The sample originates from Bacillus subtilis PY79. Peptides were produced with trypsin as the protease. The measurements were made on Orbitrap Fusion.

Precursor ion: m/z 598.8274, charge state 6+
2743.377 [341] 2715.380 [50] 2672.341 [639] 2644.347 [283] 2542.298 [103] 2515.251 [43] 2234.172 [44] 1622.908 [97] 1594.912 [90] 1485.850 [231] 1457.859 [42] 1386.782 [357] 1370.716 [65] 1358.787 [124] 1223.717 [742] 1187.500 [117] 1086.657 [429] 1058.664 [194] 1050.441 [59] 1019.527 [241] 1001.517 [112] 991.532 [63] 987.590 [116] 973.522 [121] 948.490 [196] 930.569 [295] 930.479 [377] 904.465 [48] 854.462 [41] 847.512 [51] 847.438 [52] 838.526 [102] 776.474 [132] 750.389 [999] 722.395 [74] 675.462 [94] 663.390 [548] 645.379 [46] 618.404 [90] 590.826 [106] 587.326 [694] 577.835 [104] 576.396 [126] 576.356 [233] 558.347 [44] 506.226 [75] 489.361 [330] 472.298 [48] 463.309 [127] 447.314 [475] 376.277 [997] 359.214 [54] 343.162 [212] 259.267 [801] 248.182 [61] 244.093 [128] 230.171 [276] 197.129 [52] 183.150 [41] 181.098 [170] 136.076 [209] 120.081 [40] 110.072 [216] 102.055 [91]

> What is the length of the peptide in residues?
Peptide length = 25 residues.

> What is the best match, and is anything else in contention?
[TMT6plex]-EK[TMT6plex]VDGVHYVHLDEDRYEEAVGAELK[TMT6plex] [90%]

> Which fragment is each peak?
{"376.28": "y1", "1223.72": "b7", "2672.34": "b18", "1086.66": "b6", "1386.78": "b8", "2743.38": "b19", "489.36": "y2", "930.57": "b4", "2644.35": "a18", "230.17": "intact tag", "1485.85": "b9", "110.07": "H immonium", "136.08": "Y immonium", "1058.66": "a6", "1358.79": "a8", "987.59": "b5", "1622.91": "b10", "102.06": "E immonium", "618.40": "y3", "1594.91": "a10", "359.21": "b1", "2715.38": "a19", "2234.17": "b15-NH3", "1457.86": "a9"}

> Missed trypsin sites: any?
2 left uncut: after K2 and R15.

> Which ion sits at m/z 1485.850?
m/z 1485.850 is b9: the first 9 residues (EKVDGVHYV), charge 1+.